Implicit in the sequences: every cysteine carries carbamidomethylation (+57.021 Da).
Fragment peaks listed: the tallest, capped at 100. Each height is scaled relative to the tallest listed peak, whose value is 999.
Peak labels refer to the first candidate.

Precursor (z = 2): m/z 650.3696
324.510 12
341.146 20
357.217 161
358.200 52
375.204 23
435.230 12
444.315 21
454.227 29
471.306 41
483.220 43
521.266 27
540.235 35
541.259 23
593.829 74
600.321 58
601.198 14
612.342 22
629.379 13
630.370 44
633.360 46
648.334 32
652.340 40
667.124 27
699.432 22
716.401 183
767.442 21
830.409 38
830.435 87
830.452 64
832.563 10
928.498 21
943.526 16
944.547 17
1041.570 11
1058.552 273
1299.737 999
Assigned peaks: {"y(6)": 629.38, "y(7) +S": 716.40, "y(8) +N": 830.45, "y(9) +I": 943.53, "y(10) +D": 1058.55, "y(11)++ +K": 593.83, "b(3) +LKD": 357.22, "y(6)-NH3": 612.34, "y(10)-NH3++": 521.27, "precursor": 1299.74}
First choice: LKDINSANAVVR - 0.99
Modifications: none; Chemical formula: C55H98N18O18; Monoisotopic mass: 1298.7306 Da; Precursor mass error: -4.6 ppm; Matched intensity: 70%; Cleavages seen: 6 of 11; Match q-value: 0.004; Observed mass: 1298.725 Da; Peptide ends: one end was not made by the enzyme; Residues the ladder does not order: A7-R12

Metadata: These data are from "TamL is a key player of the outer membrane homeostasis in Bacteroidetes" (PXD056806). Organism of origin: Flavobacterium johnsoniae. Experimental condition: medium: CYE medium. The protein sample was treated with trypsin for digestion. What were the spectra measured on? timsTOF Pro.